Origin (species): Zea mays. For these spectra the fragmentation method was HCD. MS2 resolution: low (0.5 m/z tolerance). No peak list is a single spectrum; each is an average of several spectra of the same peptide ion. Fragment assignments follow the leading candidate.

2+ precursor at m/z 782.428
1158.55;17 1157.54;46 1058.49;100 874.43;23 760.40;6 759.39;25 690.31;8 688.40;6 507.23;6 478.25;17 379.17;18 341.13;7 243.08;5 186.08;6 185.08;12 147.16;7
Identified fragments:
379.17 a4
478.25 a5
688.40 y6
690.31 b7
759.39 y7
760.40 y7 isotope
874.43 y8
1058.49 y10
1157.54 y11
1158.55 y11 isotope
Interpretation: GLVHVAIDAVEDAVR
Assignment confidence: probable, 90%
Mods: none
Bond coverage: 5 of 14
Order not shown by the fragments: G1-H4, A6-I7, V10-R15